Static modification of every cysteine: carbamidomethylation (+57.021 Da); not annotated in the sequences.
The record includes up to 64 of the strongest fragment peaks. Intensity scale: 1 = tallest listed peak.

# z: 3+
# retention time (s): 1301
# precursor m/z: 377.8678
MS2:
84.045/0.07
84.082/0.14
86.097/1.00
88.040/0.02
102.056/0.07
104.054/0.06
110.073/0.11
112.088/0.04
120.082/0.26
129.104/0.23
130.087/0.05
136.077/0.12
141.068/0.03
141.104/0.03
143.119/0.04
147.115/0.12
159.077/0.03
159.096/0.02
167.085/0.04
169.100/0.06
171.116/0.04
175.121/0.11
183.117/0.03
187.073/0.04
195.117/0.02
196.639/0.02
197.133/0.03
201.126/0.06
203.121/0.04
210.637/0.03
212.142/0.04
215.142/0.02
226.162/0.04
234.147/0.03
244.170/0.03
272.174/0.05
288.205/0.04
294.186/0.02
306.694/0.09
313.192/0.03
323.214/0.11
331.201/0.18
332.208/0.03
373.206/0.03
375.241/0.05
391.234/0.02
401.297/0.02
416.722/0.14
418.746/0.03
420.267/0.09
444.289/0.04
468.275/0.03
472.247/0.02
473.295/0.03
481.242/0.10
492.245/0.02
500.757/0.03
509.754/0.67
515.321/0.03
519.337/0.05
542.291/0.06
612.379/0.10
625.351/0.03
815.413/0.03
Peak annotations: 175.121 is y1 +R, 272.174 is y2 +P, 373.206 is y5(2+) +WMR, 416.722 is y6(2+) +S, 481.242 is y7(2+) +E, 509.754 is y8(2+) +G, 171.116 is b2 +LG, 542.291 is y4-NH3, 815.413 is y6-NH3, 143.119 is a2, 159.077 is GE-CO internal, 187.073 is GE internal, 84.045 is Imm-E-H2O, 86.097 is Imm-L/I, 102.056 is Imm-E, 104.054 is Imm-M, 112.088 is Imm-R-NH3, 159.096 is Imm-W
Hits: {"LGESWMRPR": "very high, 99%"}
PTMs: none
Precursor mass error: +14.2 ppm
Protein: Epidermal growth factor receptor kinase substrate 8-like protein 2 (EPS8L2, Q9H6S3)
Protein positions: 395-403
Protein's organism: Homo sapiens
Precursor neutral mass: 1130.582 Da
Peptide ends: one end was not made by the enzyme

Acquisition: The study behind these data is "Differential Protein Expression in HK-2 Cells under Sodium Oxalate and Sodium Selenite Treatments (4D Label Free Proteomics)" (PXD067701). The specimen is from Homo sapiens. Sample details: strain: HK-2; material: cells. Proteolytic enzyme: trypsin. Spectra were recorded on Q Exactive using HCD fragmentation.